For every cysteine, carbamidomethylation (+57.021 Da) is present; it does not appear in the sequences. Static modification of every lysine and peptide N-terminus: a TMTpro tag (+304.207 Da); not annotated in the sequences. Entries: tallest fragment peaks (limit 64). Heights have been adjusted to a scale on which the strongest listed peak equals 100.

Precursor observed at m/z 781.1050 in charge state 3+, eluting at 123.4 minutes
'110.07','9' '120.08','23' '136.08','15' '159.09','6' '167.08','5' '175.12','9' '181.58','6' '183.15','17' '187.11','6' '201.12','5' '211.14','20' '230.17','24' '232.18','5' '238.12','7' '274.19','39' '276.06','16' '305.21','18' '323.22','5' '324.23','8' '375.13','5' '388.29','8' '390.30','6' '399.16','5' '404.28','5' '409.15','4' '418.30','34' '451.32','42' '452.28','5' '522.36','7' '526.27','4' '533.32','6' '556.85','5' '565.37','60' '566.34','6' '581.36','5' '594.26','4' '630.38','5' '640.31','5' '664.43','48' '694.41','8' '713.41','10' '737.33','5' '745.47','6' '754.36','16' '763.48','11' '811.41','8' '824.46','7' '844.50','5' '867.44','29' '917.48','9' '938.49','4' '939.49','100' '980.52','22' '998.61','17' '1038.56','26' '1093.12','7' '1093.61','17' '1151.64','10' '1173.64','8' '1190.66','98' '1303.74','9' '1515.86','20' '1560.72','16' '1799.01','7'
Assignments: 110.07 -> H immonium; 120.08 -> F immonium; 175.12 -> y1; 183.15 -> internal LP-CO; 211.14 -> internal LP; 274.19 -> y2; 276.06 -> internal CD; 305.21 -> intact tag; 324.23 -> internal LPL; 375.13 -> internal VCD; 390.30 -> a1; 418.30 -> b1; 526.27 -> y4; 565.37 -> b2; 640.31 -> y5; 664.43 -> b3; 737.33 -> y6-NH3; 754.36 -> y6; 824.46 -> b4; 867.44 -> y7; 939.49 -> b5; 980.52 -> y8; 1038.56 -> b6; 1093.61 -> y9; 1151.64 -> b7; 1173.64 -> y10-NH3; 1190.66 -> y10; 1303.74 -> y11; 1799.01 -> b13-NH3
Proposed peptides:
* LFVCDVLPLIINNHDVR (prob. 99%)
PTMs: only the fixed ones
Formula: C100[13C]7H174N26[15N]2O28S
Precursor error: -0.7 ppm
Share of listed intensity explained: 69%
Bond coverage: 15 of 16
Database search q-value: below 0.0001
Protein match: Integrator complex subunit 10 (Ints10, Q8K2A7)
Taxon: Mus musculus
Neutral mass: 2340.293 Da

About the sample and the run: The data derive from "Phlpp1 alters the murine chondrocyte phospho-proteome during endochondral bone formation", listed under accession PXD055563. Taxon: Mus musculus. The study asks whether the phosphatases Phlpp1 and Phlpp2 regulate endochondral ossification and how their loss changes chondrocyte signaling. Chondrocytes from wild type, Phlpp1-/-, Phlpp2-/- and Phlpp1/2 double knockout mice were profiled by TMTpro-multiplexed total and phospho-proteomics, alongside transcriptomics. The sample: material: chondrocytes; extract: total protein (unenriched); fraction: 09. The proteins were cleaved with trypsin. Instrument used: Orbitrap Fusion Lumos.